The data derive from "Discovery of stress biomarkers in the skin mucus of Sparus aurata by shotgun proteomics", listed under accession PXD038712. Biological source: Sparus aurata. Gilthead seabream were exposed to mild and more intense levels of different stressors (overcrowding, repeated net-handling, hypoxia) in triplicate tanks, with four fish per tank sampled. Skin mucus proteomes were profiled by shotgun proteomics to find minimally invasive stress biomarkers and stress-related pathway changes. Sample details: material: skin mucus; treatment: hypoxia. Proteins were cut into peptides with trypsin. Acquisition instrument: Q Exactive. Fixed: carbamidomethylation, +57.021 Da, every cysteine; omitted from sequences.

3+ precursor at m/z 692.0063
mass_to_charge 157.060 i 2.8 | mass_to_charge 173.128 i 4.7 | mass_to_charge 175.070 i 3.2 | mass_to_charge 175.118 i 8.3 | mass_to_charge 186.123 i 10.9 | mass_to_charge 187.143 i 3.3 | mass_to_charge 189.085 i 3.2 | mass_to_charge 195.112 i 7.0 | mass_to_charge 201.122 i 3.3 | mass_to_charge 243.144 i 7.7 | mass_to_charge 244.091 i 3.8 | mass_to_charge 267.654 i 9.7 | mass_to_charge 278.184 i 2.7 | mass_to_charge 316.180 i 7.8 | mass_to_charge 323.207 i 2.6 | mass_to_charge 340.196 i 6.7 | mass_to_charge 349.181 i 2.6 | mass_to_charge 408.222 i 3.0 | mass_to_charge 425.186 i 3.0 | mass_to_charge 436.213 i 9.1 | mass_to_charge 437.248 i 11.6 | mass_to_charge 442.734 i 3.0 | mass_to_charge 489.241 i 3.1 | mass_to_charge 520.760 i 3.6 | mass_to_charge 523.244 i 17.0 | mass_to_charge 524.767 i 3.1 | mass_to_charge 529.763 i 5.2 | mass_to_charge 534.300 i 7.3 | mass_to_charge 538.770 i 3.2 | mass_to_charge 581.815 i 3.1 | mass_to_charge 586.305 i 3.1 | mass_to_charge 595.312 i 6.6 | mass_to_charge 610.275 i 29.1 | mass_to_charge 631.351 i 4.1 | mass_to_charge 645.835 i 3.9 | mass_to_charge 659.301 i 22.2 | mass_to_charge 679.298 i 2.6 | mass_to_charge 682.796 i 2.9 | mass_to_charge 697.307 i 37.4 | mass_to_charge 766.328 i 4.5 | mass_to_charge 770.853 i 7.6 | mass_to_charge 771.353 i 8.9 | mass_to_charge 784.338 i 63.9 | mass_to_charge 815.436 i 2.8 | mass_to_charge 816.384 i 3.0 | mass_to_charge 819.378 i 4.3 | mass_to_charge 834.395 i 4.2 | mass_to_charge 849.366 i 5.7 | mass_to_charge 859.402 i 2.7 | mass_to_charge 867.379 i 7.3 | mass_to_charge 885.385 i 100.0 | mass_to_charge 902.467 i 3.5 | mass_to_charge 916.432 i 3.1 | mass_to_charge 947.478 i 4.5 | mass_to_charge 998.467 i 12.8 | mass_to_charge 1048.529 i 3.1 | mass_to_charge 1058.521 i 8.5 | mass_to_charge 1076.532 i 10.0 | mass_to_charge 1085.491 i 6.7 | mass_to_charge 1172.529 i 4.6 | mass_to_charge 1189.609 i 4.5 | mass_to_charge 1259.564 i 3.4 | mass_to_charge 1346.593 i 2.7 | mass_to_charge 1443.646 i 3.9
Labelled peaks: y1 +R (175.118) | y3 +SS (349.181) | y4 +S (436.213) | y5 +S (523.244) | y6 +S (610.275) | y7 +S (697.307) | y8 +S (784.338) | y9 +T (885.385) | y10 +I (998.467) | y11 +S (1085.491) | y12 +S (1172.529) | y13 +S (1259.564) | y14 +S (1346.593) | y15 +P (1443.646) | y16++ +P (770.853) | y17++ +P (819.378) | y19++ +PP (916.432) | b3 +GGK (243.144) | b4 +P (340.196) | b5 +P (437.248) | b6 +P (534.300) | b6++ (267.654) | b7 +P (631.351) | b7++ (316.180) | b9 +PS (815.436) | b9++ (408.222) | b10 +S (902.467) | b12 +SS (1076.532) | b12++ (538.770) | b13 +I (1189.609) | b13++ (595.312) | b14++ +T (645.835) | y7-H2O (679.298) | y8-H2O (766.328) | y9-H2O (867.379) | b10-H2O++ (442.734) | b12-H2O (1058.521) | b12-H2O++ (529.763) | b13-H2O++ (586.305) | a12 (1048.529) | int SS-H2O (157.060) | int SI-CO (173.128) | int SS (175.070) | int GK (186.123) | int TS (189.085) | int PP (195.112) | int SI (201.122) | int KPP (323.207) | y16++ iso1 (771.353)
Call: GGKPPPPPSSSSITSSSSSSSR, probability 99%
Molecular formula: C84H140N26O35
Monoisotopic mass: 2072.9974 Da
Mass error: -0.2 ppm
Intensity explained: 87%
Bond coverage: 18 of 21
Protein: WAS/WASL interacting protein family member 2 (WIPF2, A0A671TT95)
Protein positions: 317-338
Order taken from the database: G1-K3